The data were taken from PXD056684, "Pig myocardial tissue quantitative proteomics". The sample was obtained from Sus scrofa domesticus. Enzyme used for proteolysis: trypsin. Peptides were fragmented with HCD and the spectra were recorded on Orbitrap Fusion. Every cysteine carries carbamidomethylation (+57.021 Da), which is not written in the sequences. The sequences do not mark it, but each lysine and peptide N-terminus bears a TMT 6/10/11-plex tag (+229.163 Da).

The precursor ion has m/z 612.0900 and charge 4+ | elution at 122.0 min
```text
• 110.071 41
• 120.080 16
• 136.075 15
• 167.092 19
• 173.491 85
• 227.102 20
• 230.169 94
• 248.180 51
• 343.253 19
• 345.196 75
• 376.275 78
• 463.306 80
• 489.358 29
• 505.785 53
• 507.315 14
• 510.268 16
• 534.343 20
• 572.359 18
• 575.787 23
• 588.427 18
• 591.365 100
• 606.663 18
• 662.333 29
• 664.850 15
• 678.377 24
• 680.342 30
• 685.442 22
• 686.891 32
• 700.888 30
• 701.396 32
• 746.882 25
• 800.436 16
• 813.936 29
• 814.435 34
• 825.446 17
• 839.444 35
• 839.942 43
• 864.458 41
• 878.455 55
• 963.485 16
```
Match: N(deam)SFTIPSRPGIPEEVGASK
P(correct): 99%
Lower-ranked matches: none close
Calculated monoisotopic mass: 2444.3317 Da; Precursor error: -0.3 ppm; Explained intensity: 49%; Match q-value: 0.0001; Precursor neutral mass: 2444.331 Da; Order not fixed by the main ion series: S2-T4, I5-I11, P12-E13
Interpreted peaks:
591.365,y4
230.169,intact tag
463.306,y2
376.275,y1
345.196,b1
878.455,b14^2+
814.435,b13^2+ 13C
701.396,b11^2+ 13C
680.342,b4
700.888,b11^2+
662.333,b4-H2O
813.936,b13^2+
534.343,y3
120.080,immonium F